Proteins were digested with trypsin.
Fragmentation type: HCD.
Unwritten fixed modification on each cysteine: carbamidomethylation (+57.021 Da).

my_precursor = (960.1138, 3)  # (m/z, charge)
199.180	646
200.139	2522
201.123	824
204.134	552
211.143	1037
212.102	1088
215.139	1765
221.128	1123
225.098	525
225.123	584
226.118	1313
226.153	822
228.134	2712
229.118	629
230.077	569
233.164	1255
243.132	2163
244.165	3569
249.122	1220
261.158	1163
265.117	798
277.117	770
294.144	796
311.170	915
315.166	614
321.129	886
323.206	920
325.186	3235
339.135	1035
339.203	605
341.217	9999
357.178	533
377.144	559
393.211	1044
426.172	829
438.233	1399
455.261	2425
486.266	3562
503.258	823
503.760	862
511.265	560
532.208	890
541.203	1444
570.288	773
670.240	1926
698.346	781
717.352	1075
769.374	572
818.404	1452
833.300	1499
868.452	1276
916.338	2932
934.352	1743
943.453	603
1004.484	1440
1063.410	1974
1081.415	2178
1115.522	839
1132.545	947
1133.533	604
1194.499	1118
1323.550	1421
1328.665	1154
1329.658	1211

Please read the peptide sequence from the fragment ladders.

The precursor has m/z 960.1138 and charge 3+, which gives a neutral mass of 2877.320 Da.

From the C-terminus, the y series, with water plus one proton (19.018) as its origin:
y2 244.165: +225.147 = tentatively K + P, order unknown
y3 341.217: +97.052 = P
y4 455.261: +114.044 = N
y5 570.288: +115.027 = D
y6 717.352: +147.064 = F
y7 818.404: +101.052 = T
y8 1004.484: +186.080 = W
y9 1132.545: +128.061 = Q
y11 1328.665: +196.120 = tentatively P + V, order unknown
From: last y ion; to: whole peptide (MH+); difference: 1549.66 = an unread stretch

From a start of one proton (1.007), the b ions read from the N-terminal end:
b(n) 339.135: +338.128 = an unread stretch
b(n) 426.172: +87.037 = S
b(n) 541.203: +115.031 = D
b(n) 670.240: +129.037 = E
b(n) 833.300: +163.060 = Y
b(n) 934.352: +101.052 = T
b(n) 1081.415: +147.063 = F
b(n) 1194.499: +113.084 = L/I
b(n) 1323.550: +129.051 = E

b 1323.550 plus y 1328.665 differs from the neutral mass plus two protons by 227.12 = tentatively A + R, or L/I + N, or Q + V, order unknown

That gives [338.128]SDEYTFLE[227.12][196.120]QWTFDNP[225.147]; these steps do not settle the rest. Each L may be isoleucine.

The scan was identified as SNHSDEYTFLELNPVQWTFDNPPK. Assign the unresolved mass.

338.128 Da is SNH, whose residues add up to 338.134.
227.12 Da is LN, whose residues add up to 227.127.
196.120 Da is PV, whose residues add up to 196.121.
225.147 Da is PK, whose residues add up to 225.148.
The whole peptide comes to 2877.325 Da, against 2877.320 measured.

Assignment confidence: very strong, 99%
Assigned peaks: 341.217: y(3)+, 244.165: y(2)+, 325.186: internal LNP, 916.338: b(8)-H2O+, 228.134: y(4)++, 455.261: y(4)+, 1081.415: b(9)+, 243.132: internal LE, 1063.410: b(9)-H2O+, 670.240: b(6)+, 215.139: internal LE-CO, 934.352: b(8)+, 833.300: b(7)+, 818.404: y(7)+, 541.203: b(5)+, 1004.484: y(8)+, 1323.550: b(11)+, 438.233: y(4)-NH3+, 233.164: internal FL-CO, 249.122: internal TF, 1329.658: y(11)+ iso1, 261.158: internal FL, 1328.665: y(11)+, 221.128: internal TF-CO, 1194.499: b(10)+, 212.102: internal NP, 717.352: y(6)+, 339.135: b(3)+, 1132.545: y(9)+, 323.206: y(3)-H2O+, 311.170: internal NPV, 532.208: b(9)-H2O++, 321.129: b(3)-H2O+, 1115.522: y(9)-NH3+, 426.172: b(4)+, 226.153: y(2)-H2O+, 265.117: internal YT, 570.288: y(5)+, 225.123: internal LE-H2O, 230.077: internal DN, 511.265: internal PVQW, 377.144: internal FDN, 357.178: internal ELN, 225.098: internal HS